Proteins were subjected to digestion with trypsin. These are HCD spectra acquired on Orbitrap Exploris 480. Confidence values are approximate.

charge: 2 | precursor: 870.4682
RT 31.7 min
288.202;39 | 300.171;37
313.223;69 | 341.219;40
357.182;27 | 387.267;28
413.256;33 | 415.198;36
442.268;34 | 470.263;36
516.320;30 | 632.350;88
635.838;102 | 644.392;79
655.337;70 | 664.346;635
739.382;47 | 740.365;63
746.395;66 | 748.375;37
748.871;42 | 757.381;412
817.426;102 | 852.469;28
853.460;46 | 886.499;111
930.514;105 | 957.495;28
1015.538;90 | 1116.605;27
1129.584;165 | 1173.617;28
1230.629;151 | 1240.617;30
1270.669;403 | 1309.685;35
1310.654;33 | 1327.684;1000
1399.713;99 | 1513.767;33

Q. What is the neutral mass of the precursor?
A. The value is 1738.922 Da, the product of (m/z − 1.00728) and 2.

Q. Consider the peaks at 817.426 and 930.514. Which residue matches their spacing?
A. That is a gap of 113.088, so it matches leucine or isoleucine (L/I) (residue mass 113.084).

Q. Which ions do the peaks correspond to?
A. {"y11+": 1270.669, "y8+": 930.514, "y7+": 817.426, "y11++": 635.838, "y12+": 1399.713, "y5+": 632.350, "a4+": 313.223, "y6+": 746.395, "b4+": 341.219, "b5+": 470.263, "a5+": 442.268, "y10+": 1173.617, "y9+": 1116.605}

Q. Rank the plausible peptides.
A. ALGVEPGWLANPNFVR - high, 99%
Likely also present: DIWPTNEEIQEVIR [z=2] - y2+ 288.202, b3+ 415.198, y7+ 886.499, y8+ 1015.538, y9+ 1129.584, y10+ 1230.629, y11+ 1327.684, y12+ 1513.767